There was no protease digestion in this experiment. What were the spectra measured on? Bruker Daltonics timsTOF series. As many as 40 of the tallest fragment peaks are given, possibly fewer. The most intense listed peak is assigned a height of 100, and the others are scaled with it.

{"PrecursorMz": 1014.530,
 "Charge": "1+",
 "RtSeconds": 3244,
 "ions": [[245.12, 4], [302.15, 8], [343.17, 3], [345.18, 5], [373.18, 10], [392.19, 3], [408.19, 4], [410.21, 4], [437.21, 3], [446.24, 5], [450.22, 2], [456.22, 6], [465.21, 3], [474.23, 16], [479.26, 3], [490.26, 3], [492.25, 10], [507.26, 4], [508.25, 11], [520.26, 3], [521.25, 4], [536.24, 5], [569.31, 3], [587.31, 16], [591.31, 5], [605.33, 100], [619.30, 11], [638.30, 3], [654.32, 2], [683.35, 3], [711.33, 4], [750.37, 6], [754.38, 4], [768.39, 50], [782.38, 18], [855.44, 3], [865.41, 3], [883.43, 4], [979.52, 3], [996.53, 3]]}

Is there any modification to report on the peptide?
No modification to report.

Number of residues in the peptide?
Residues: 9.

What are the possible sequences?
FVYPFGATL
Certainty: 0.99

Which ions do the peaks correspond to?
245.12 is internal-PF | 302.15 is internal-PFG | 373.18 is internal-PFGA | 408.19 is internal-YPF | 410.21 is b3 | 465.21 is internal-YPFG | 474.23 is internal-PFGAT | 479.26 is a4 | 490.26 is y5-H2O | 507.26 is b4 | 587.31 is y6-H2O | 605.33 is y6 | 654.32 is b5 | 683.35 is a6 | 711.33 is b6 | 750.37 is y7-H2O | 754.38 is a7 | 768.39 is y7 | 782.38 is b7 | 855.44 is a8 | 865.41 is b8-H2O | 883.43 is b8 | 996.53 is prec-H2O

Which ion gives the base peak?
m/z 605.33, ion y6, the last 6 residues (PFGATL), charge 1+.

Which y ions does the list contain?
y6 and y7.

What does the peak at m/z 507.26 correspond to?
Assignment for m/z 507.26: b4, i.e. the first 4 residues (FVYP), charge 1+.

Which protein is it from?
Intraflagellar transport protein 52 homolog (IFT52, Q9Y366), residues 166 to 174.